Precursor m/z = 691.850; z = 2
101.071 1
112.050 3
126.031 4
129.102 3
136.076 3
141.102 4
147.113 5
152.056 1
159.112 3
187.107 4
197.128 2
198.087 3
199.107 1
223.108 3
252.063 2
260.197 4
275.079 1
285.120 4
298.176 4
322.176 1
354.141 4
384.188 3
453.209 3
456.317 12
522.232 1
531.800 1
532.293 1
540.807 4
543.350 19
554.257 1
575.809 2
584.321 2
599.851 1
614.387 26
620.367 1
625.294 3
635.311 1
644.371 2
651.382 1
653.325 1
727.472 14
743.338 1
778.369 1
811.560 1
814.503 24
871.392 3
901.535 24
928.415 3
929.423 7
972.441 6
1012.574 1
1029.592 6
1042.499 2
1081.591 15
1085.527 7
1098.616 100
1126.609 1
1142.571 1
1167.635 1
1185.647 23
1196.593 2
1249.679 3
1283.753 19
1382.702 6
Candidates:
* VSS(+79.97)QSSLASPVLK, near certain, 99%
PTMs: phosphorylation on S3
Share of listed intensity explained: 66%
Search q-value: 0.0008
Neutral mass: 1381.685 Da
Annotation: 101.071 [imm Q], 129.102 [y1-H2O+], 147.113 [y1+], 159.112 [a2+], 187.107 [b2+], 197.128 [internal PV], 260.197 [y2+], 384.188 [b4-H3PO4+], 456.317 [y4+], 543.350 [y5+], 614.387 [y6+], 727.472 [y7+], 814.503 [y8+], 901.535 [y9+], 1012.574 [y10-NH3+], 1029.592 [y10+], 1098.616 [y11-H3PO4+], 1185.647 [y12-H3PO4+], 1196.593 [y11+]

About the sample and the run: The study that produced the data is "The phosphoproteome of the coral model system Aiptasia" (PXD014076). The biological material was derived from Exaiptasia diaphana. Urea lysis, FASP trypsin/Lys-C digestion, high pH reversed-phase fractionation, TiO2 phosphopeptide enrichment, nanoLC on C18 with Q Exactive HF (DDA) or Orbitrap Fusion Lumos (DIA). Conditions of this sample: material: whole anemones; extract: TiO2 phosphopeptide enrichment after high pH fractionation. Digestion was done with trypsin. Where isotope peaks gave a fragment's charge, it was converted to its singly charged m/z.